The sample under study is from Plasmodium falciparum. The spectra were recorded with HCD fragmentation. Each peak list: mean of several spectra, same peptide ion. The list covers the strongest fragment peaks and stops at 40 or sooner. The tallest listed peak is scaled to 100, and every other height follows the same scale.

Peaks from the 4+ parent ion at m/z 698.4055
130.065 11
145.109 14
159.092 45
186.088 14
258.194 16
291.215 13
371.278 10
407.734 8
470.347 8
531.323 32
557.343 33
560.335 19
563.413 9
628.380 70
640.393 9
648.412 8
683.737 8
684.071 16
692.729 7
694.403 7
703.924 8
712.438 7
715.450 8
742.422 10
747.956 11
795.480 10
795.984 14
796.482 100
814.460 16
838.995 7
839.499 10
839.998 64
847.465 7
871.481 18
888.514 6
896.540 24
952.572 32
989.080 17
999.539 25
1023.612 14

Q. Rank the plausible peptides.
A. (itraq4)-LIGEAWGQLSPAQK(itraq4)APYEK(itraq4)K(itraq4)
ID confidence: very high, 99%

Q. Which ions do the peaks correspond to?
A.
291.215: y1
563.413: y2
952.572: y5
1023.612: y6
648.412: y7^2
712.438: y8^2
747.956: y9^2
796.482: y10^2
531.323: y10^3
839.998: y11^2
560.335: y11^3
896.540: y12^2
989.080: y14^2
258.194: b1
371.278: b2
557.343: b4
628.380: b5
814.460: b6
871.481: b7
999.539: b8
703.924: y8-NH3^2
186.088: internal GQ
640.393: internal PAQK(itraq4)A
159.092: imm W
145.109: cleaved tag